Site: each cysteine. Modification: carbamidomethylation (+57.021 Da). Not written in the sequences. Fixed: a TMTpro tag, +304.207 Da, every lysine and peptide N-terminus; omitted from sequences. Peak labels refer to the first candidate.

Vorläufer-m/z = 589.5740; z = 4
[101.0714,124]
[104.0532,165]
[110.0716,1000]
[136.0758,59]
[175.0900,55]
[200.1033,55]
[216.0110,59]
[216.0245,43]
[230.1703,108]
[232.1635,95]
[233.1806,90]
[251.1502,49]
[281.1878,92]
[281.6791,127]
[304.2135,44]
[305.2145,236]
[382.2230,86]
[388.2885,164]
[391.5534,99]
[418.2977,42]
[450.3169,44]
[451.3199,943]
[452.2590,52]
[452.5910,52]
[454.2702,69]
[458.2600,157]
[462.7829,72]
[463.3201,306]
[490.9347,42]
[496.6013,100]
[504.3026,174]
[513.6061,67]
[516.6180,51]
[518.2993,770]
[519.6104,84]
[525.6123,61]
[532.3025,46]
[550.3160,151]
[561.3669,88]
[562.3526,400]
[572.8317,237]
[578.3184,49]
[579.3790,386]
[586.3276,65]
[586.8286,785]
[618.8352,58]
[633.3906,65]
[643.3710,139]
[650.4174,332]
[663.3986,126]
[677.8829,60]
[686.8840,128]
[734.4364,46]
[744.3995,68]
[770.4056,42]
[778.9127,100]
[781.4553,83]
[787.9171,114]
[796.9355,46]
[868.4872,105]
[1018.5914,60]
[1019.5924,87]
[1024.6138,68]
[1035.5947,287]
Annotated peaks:
m/z 451.3199: y1+
m/z 579.3790: y2+
m/z 650.4174: y3+
m/z 781.4553: y4+
m/z 868.4872: y5+
m/z 454.2702: b5++
m/z 1035.5947: b6+
m/z 518.2993: b6++
m/z 586.8286: b7++
m/z 391.5534: b7+++
m/z 643.3710: b8++
m/z 686.8840: b9++
m/z 458.2600: b9+++
m/z 744.3995: b10++
m/z 496.6013: b10+++
m/z 787.9171: b11++
m/z 525.6123: b11+++
m/z 561.3669: y2-H2O+
m/z 562.3526: y2-NH3+
m/z 281.6791: y2-NH3++
m/z 633.3906: y3-NH3+
m/z 578.3184: b7-NH3++
m/z 677.8829: b9-H2O++
m/z 778.9127: b11-H2O++
m/z 200.1033: internal AQ
m/z 251.1502: internal HL
m/z 101.0714: Q immonium
m/z 104.0532: M immonium
m/z 110.0716: H immonium
m/z 136.0758: Y immonium
m/z 305.2145: intact tag
Ranking:
* RPVSYQHLSN(+0.98)SMAQK [99%]
Mods: deamidation on N10; Formula: C90[13C]14H169N25[15N]4O30S; Theoretical neutral mass: 2354.2662 Da; Precursor error: +0.3 ppm; Bonds covered: 10 of 14; Protein match: Zinc finger protein 217 (ZNF217, O75362); Protein positions: 1015-1029; Taxon: Homo sapiens; Precursor neutral mass: 2354.267 Da

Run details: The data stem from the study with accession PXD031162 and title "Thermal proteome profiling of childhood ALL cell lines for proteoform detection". Taxon: Homo sapiens. Cells heated 3 min at 8 temperatures (41–63 °C), freeze-thaw lysis, soluble fraction digested with Lys-C/trypsin, TMTpro 16-plex labeled (two cell lines per set), HiRIEF fractionation (pI 3-10), nanoLC C18 on Q Exactive HF, DDA top5 HCD. Recorded for this sample: material: cells; health: childhood B cell precursor acute lymphoblastic leukemia; extract: soluble protein after heat treatment; fraction: 56. The digest was prepared with trypsin. The instrument in this experiment was Q Exactive HF; ions were fragmented by HCD.